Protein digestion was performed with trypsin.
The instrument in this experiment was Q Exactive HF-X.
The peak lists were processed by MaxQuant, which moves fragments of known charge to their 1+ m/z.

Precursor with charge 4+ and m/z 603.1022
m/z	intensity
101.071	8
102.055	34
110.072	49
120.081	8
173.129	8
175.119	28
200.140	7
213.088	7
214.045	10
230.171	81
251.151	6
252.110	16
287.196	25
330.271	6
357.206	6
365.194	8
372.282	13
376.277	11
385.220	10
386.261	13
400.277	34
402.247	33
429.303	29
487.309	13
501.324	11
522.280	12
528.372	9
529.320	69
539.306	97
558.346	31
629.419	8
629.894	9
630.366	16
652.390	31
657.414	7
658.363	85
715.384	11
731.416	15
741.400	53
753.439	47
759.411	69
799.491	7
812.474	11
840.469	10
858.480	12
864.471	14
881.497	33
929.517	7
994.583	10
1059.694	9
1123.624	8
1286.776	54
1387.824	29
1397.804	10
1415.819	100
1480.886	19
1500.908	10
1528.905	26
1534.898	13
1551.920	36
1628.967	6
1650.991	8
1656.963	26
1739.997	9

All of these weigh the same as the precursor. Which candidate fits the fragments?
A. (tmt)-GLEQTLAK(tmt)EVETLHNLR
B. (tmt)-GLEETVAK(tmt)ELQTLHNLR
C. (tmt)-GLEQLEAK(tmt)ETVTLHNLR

Candidate B: (tmt)-GLEETVAK(tmt)ELQTLHNLR.

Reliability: 99%
Ions assigned:
101.071  imm. Q
102.055  imm. E
110.072  imm. H
175.119  y1
230.171  whole tag
251.151  internal-LH
252.110  internal-HN
287.196  b1
365.194  internal-LHN
372.282  a2
385.220  y3-NH3
400.277  b2
402.247  y3
429.303  internal-AK(tmt)
487.309  internal-K(tmt)E
501.324  a3
522.280  y4-NH3
528.372  internal-VAK(tmt)
529.320  b3
539.306  y4
558.346  internal-AK(tmt)E
629.419  internal-TVAK(tmt)
630.366  a4
652.390  y5
657.414  internal-VAK(tmt)E
658.363  b4
731.416  a5
741.400  b5-H2O
753.439  y6
759.411  b5
840.469  b6-H2O
858.480  b6
864.471  y7-NH3
881.497  y7
929.517  b7
994.583  y8
1123.624  y9
1286.776  b8
1387.824  a9
1397.804  b9-H2O
1415.819  b9
1480.886  y10
1500.908  a10
1528.905  b10
1534.898  y11-NH3
1551.920  y11
1628.967  a11
1650.991  y12
1656.963  b11
1739.997  b12-H2O